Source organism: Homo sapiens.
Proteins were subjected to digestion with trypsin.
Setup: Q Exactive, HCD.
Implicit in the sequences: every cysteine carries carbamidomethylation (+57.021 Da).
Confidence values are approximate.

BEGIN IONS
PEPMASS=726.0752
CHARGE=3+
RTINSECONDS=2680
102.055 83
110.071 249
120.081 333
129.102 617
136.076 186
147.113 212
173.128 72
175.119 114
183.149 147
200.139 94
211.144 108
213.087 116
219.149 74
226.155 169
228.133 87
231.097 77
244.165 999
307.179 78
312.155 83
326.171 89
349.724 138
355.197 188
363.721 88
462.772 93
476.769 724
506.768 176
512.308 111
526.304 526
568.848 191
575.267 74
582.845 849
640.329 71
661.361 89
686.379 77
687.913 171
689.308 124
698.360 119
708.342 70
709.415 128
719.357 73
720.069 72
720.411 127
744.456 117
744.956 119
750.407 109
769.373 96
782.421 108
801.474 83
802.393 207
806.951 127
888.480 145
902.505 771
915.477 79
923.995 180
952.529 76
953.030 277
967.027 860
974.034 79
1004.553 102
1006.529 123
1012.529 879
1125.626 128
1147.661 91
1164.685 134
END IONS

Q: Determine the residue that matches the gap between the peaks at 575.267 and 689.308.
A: Subtraction gives 114.041, which matches the residue mass of asparagine (N) (114.043).

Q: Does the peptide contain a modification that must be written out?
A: None to report.

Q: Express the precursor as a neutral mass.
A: 2175.204 Da, found by subtracting 1.00728 from the m/z and multiplying the difference by 3.

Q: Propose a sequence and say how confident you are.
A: RRVNSLPEVLPILNSDEPK (prob. 99%)

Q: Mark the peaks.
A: 244.165 y2, 1012.529 y9, 967.027 b17^2, 582.845 b10^2, 902.505 b16^2, 476.769 b8^2, 129.102 y1-H2O, 526.304 b9^2, 147.113 y1, 802.393 y7, 355.197 y3-H2O, 923.995 y17-NH3^2, 506.768 y9^2, 687.913 b12^2, 226.155 y2-H2O, 183.149 int(LP-CO), 1164.685 b10, 709.415 b6-NH3, 689.308 y6, 744.956 b13^2 iso1, 744.456 b13^2, 211.144 int(LP), 200.139 int(LN-CO), 1147.661 b10-NH3, 326.171 int(PEV), 363.721 b6^2, 228.133 int(LN), 102.055 imm(E), 801.474 b14^2, 915.477 y8, 307.179 b5^2, 952.529 b8, 575.267 y5, 720.069 p-H2O^3, 640.329 int(PILNSD)

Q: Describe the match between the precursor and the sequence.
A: Expected m/z 726.0743; deviation +1.2 ppm.

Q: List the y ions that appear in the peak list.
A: y1, y2, y5, y6, y7, y8 and y9.